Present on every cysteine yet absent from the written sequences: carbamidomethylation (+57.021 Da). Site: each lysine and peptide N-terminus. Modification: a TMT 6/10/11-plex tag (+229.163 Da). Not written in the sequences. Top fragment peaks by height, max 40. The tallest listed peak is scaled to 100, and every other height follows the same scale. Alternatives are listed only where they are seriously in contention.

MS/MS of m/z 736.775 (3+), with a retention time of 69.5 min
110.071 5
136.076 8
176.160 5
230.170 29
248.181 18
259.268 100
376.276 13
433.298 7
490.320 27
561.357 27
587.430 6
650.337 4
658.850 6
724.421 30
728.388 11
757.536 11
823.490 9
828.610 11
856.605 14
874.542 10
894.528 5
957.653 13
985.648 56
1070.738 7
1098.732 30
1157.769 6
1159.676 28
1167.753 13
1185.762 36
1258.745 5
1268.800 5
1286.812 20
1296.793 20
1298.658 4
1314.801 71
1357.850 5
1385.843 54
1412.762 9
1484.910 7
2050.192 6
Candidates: {"KLGVELSEAVYAGGK": "90%"}
Mods: only the fixed ones
Intensity explained: 71%
Bonds covered: 13 of 14
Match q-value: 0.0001
Source protein: Probable ATP-dependent RNA helicase YfmL (yfmL, O34750)
Protein positions: 358-372
Organism: Bacillus subtilis
Precursor neutral mass: 2207.303 Da
Stretches of unproven order: L2-G3
Explained peaks: 136.076 -> Imm-Y, 230.170 -> intact tag, 376.276 -> y1, 433.298 -> y2, 490.320 -> y3, 561.357 -> y4, 587.430 -> b1, 724.421 -> y5, 757.536 -> b3, 823.490 -> y6, 828.610 -> a4, 856.605 -> b4, 894.528 -> y7, 957.653 -> a5, 985.648 -> b5, 1070.738 -> a6, 1098.732 -> b6, 1157.769 -> a7, 1167.753 -> b7-H2O, 1185.762 -> b7, 1286.812 -> a8, 1296.793 -> b8-H2O, 1314.801 -> b8, 1357.850 -> a9, 1385.843 -> b9, 1484.910 -> b10

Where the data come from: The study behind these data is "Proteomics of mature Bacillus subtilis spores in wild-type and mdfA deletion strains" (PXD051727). The sample was prepared from Bacillus subtilis PY79. Sample conditions: strain: PY79; material: mature spores; extract: high pH reversed-phase peptide fraction; fraction: 6. Digestion enzyme: trypsin. Instrument | Orbitrap Fusion.